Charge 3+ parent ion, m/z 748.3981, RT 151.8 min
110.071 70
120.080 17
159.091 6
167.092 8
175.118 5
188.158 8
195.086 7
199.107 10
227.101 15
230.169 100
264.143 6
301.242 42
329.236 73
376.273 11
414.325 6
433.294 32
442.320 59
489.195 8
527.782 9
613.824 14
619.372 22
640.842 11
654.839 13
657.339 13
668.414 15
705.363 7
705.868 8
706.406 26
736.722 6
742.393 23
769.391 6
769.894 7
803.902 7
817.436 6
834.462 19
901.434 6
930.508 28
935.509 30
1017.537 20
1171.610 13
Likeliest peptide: (+229.16)-VIPEFDSPGHTQSWGK(+229.16) - 99%
Chemical formula: C97[13C]8H157N23[15N]2O29; Share of listed intensity explained: 95%; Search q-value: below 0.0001; Measured neutral mass: 2242.172 Da
Fragment assignments: 110.071 = H immonium, 120.080 = F immonium, 159.091 = W immonium, 167.092 = int(GH-CO), 195.086 = int(GH), 199.107 = int(PE-CO), 227.101 = int(PE), 230.169 = cleaved tag, 301.242 = a(1)+, 329.236 = b(1)+, 376.273 = y(1)+, 414.325 = a(2)+, 433.294 = y(2)+, 442.320 = b(2)+, 489.195 = int(PEFD), 527.782 = y(7)-H2O++, 613.824 = y(9)++, 619.372 = y(3)+, 654.839 = b(10)++, 657.339 = y(10)++, 668.414 = b(4)+, 705.363 = b(11)++, 705.868 = b(11)++ M+1, 706.406 = y(4)+, 742.393 = parent-H2O+++, 769.391 = b(12)++, 769.894 = b(12)++ M+1, 803.902 = b(13)-H2O++, 817.436 = y(5)-NH3+, 834.462 = y(5)+, 901.434 = y(14)++, 930.508 = b(6)+, 935.509 = y(6)+, 1017.537 = b(7)+, 1171.610 = b(9)+

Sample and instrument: Organisms in this study: Mus musculus and Rattus norvegicus. Protease: trypsin. Data were collected on Q Exactive HF.